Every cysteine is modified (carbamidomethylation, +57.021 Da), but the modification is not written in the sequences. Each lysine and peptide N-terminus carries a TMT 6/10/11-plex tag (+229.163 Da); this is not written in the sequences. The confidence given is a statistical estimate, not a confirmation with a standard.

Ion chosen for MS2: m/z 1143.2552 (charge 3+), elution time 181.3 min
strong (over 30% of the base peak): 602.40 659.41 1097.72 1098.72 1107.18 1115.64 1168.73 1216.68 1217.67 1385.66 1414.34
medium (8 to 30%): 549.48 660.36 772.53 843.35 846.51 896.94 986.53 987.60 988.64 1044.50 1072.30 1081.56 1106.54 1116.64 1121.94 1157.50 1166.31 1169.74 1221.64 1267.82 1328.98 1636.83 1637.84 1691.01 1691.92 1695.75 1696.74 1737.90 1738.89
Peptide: ETTQNALQTPCYTPYYVAPEVLGPEK
Assignment confidence: 0.90
Molecular formula: C149[13C]8H241N33[15N]2O48S
Monoisotopic mass: 3426.7423 Da
Cleavages seen: 11 of 25
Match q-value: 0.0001
Observed mass: 3426.744 Da
Residues whose order the peaks leave open: E1-L7, P10-Y12, P14-Y16, P19-V21, P24-K26
Peak labels:
549.48 → y8^2
602.40 → y3
659.41 → y4
660.36 → y4 isotope
772.53 → y5
896.94 → y14^2
987.60 → b7
988.64 → b7 isotope
1072.30 → b16-H2O^2
1097.72 → y8
1098.72 → y8 isotope
1106.54 → y17^2
1115.64 → b8
1116.64 → b8 isotope
1166.31 → b18^2
1168.73 → y9
1169.74 → y9 isotope
1216.68 → b9
1217.67 → b9 isotope
1267.82 → y10
1328.98 → b21^2
1385.66 → b22^2
1636.83 → b12
1637.84 → b12 isotope
1691.01 → y13
1691.92 → y13 isotope
1737.90 → b13
1738.89 → b13 isotope

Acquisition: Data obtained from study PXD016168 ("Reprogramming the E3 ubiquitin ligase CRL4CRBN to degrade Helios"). Origin (species): Homo sapiens. The digestion used trypsin. Instrument = Orbitrap Fusion Lumos; fragmentation = CID. Fragment tolerance: 0.5 m/z.